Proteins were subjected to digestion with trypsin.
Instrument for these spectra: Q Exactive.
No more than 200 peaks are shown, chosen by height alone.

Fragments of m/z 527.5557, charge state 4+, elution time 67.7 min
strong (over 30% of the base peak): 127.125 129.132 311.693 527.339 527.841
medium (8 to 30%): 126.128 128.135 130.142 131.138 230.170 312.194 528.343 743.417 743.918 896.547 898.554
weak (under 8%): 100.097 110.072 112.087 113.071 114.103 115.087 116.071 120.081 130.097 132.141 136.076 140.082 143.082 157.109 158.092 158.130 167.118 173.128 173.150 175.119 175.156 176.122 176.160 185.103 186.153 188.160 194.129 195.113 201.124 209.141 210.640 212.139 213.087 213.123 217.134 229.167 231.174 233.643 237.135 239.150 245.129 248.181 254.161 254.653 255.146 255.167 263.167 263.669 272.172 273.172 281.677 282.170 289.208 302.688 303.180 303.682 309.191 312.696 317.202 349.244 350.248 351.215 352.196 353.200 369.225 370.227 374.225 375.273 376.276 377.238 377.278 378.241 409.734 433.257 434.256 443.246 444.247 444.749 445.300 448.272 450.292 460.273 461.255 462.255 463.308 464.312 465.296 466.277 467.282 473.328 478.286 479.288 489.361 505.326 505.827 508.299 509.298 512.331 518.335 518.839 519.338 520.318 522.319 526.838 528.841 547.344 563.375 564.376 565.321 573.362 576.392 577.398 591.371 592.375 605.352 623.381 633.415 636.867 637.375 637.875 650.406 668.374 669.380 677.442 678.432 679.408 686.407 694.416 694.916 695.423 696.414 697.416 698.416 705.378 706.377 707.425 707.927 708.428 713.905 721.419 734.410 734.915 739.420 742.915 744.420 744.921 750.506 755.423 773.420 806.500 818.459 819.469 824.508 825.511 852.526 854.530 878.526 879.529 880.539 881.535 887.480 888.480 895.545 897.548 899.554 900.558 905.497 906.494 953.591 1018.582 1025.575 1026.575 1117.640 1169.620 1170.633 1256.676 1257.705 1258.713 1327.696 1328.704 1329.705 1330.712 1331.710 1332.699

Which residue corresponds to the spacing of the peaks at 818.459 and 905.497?
Gap: 87.038 | Match: serine (S) | Residue mass: 87.032

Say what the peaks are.
R-NH3 immonium	112.087
F immonium	120.081
reporter	126.128
reporter	127.125
reporter	128.135
reporter	129.132
reporter	130.142
reporter	131.138
reporter M+1	132.141
y1-H2O	157.109
y1-NH3	158.092
int PP-CO	167.118
int LS-CO	173.128
y1	175.119
y1 M+1	176.122
int PP	195.113
int LS	201.124
int PD	213.087
int PF-CO	217.134
whole tag	230.170
whole tag M+1	231.174
int PF	245.129
y2-H2O	254.161
y4-NH3^2	254.653
y2-NH3	255.146
y2-H2O M+1	255.167
y4^2	263.167
y4^2 M+1	263.669
y2	272.172
y2 M+1	273.172
a1	289.208
y5-NH3^2	303.180
y5-NH3^2 M+1	303.682
y5^2	311.693
y5^2 M+1	312.194
y5^2 M+2	312.696
b1	317.202
y3-H2O	351.215
y3-NH3	352.196
y3-NH3 M+1	353.200
y3	369.225
y3 M+1	370.227
b2	374.225
a3	433.257
b3-H2O	443.246
b3	461.255
b3 M+1	462.255
y4-NH3	508.299
y4-NH3 M+1	509.298
y5-NH3	605.352
y11-NH3^2	636.867
b10^2	637.375
b10^2 M+1	637.875
b5	705.378
b5 M+1	706.377
b12-H2O^2	734.410
b12-H2O^2 M+1	734.915
b12^2	743.417
b12^2 M+1	743.918
b12^2 M+2	744.420
b12^2 M+3	744.921
b6	818.459
b6 M+1	819.469
b7-H2O	887.480
b7-H2O M+1	888.480
b7	905.497
b7 M+1	906.494
b8	1018.582
b9	1117.640

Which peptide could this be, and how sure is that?
(+229.16)-SGSPFLSIVRPDPRPPR
P(correct): 99%

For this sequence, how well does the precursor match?
By calculation the m/z is 527.5548, which means an error of +1.7 ppm.

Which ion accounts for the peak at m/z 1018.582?
m/z 1018.582, ion b8, the first 8 residues (SGSPFLSI), charge 1+.

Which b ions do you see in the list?
b1, b2, b3, b5, b6, b7, b8, b9, b10 and b12.

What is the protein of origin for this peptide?
C4a anaphylatoxin (A0ABI7YU38), residues 571 to 587.